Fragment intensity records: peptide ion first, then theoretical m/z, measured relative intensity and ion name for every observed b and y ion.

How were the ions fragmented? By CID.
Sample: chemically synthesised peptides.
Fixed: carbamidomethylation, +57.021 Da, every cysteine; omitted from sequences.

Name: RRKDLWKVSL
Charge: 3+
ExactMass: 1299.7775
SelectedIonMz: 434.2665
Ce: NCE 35
mz: [132.102, 157.108, 219.134, 221.156, 278.669, 313.210, 318.202, 335.211, 373.234, 428.251, 441.304, 446.297, 492.299, 494.795, 541.833, 556.331, 572.846, 585.349, 632.377, 669.415, 745.461, 855.495, 860.488, 983.590, 988.583]
RelativeIntensity: [9, 2, 34, 12, 100, 7, 3, 5, 2, 34, 2, 4, 47, 2, 88, 7, 1, 27, 6, 1, 17, 1, 2, 1, 1]
label: ["y1", "b2 2+", "y2", "b3 2+", "b4 2+", "b2", "y3", "b5 2+", "y6 2+", "b6 2+", "b3", "y4", "b7 2+", "y8 2+", "b8 2+", "b4", "y9 2+", "b9 2+", "y5", "b5", "y6", "b6", "y7", "b7", "y8"]

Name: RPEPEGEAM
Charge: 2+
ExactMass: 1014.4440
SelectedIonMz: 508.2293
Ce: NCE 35
mz: [150.058, 221.095, 254.161, 305.153, 350.138, 383.204, 398.185, 407.159, 433.704, 480.257, 536.202, 609.299, 633.255, 666.321, 762.297, 795.363, 866.400]
RelativeIntensity: [15, 30, 15, 1, 1, 17, 18, 6, 100, 5, 1, 13, 13, 4, 7, 67, 80]
label: ["y1", "y2", "b2", "b5 2+", "y3", "b3", "b7 2+", "y4", "b8 2+", "b4", "y5", "b5", "y6", "b6", "y7", "b7", "b8"]

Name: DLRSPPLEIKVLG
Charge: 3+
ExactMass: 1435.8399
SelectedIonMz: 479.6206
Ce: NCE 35
mz: [189.123, 193.113, 229.118, 236.629, 265.189, 285.156, 288.192, 329.710, 333.682, 385.219, 386.252, 390.224, 416.287, 434.779, 454.745, 472.251, 483.305, 511.287, 526.821, 529.371, 569.304, 575.335, 604.872, 624.869, 658.413, 661.414, 666.357, 681.411, 771.497, 779.441, 868.550, 908.484, 1021.568, 1052.635, 1149.663]
RelativeIntensity: [3, 1, 2, 1, 2, 15, 1, 5, 77, 4, 1, 58, 16, 3, 100, 3, 1, 10, 4, 57, 3, 5, 12, 24, 72, 1, 2, 52, 12, 16, 3, 6, 2, 1, 1]
label: ["y2", "b3 2+", "b2", "b4 2+", "y5 2+", "b5 2+", "y3", "y6 2+", "b6 2+", "b3", "y7 2+", "b7 2+", "y4", "y8 2+", "b8 2+", "b4", "y9 2+", "b9 2+", "y10 2+", "y5", "b5", "b10 2+", "y11 2+", "b11 2+", "y6", "y12 2+", "b6", "b12 2+", "y7", "b7", "y8", "b8", "b9", "y10", "b10"]

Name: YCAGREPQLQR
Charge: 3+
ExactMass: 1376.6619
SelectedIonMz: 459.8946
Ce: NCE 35
mz: [175.119, 303.178, 321.190, 324.101, 369.155, 385.711, 395.138, 416.262, 417.682, 452.160, 463.762, 481.711, 492.273, 527.791, 538.253, 544.320, 602.282, 607.807, 608.261, 641.373, 737.304, 770.416, 834.356, 962.415, 1075.499]
RelativeIntensity: [1, 1, 1, 12, 1, 1, 2, 3, 1, 1, 1, 1, 15, 100, 1, 1, 1, 18, 18, 1, 1, 1, 1, 1, 1]
label: ["y1", "y2", "y5 2+", "b2", "b6 2+", "y6 2+", "b3", "y3", "b7 2+", "b4", "y7 2+", "b8 2+", "y8 2+", "y9 2+", "b9 2+", "y4", "b10 2+", "y10 2+", "b5", "y5", "b6", "y6", "b7", "b8", "b9"]

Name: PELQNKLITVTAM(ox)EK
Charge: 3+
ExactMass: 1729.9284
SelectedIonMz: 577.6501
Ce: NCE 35
mz: [212.099, 227.103, 276.155, 298.141, 340.187, 347.676, 355.695, 398.199, 412.237, 423.191, 454.742, 468.779, 494.228, 511.284, 519.303, 568.837, 582.288, 595.276, 619.361, 632.352, 694.344, 696.382, 710.383, 728.397, 752.924, 792.919, 795.392, 817.445, 823.467, 908.476, 936.551, 1021.560, 1037.599, 1136.667, 1237.715]
RelativeIntensity: [2, 17, 7, 2, 7, 7, 3, 17, 25, 10, 51, 36, 30, 11, 30, 65, 3, 78, 17, 9, 43, 15, 24, 23, 39, 7, 100, 19, 10, 27, 12, 9, 3, 1, 1]
label: ["y3 2+", "b2", "y2", "y5 2+", "b3", "y6 2+", "b6 2+", "y7 2+", "b7 2+", "y3", "y8 2+", "b8 2+", "y4", "y9 2+", "b9 2+", "b10 2+", "b5", "y5", "b11 2+", "y11 2+", "y6", "y12 2+", "b6", "b13 2+", "y13 2+", "b14 2+", "y7", "y14 2+", "b7", "y8", "b8", "y9", "b9", "b10", "b11"]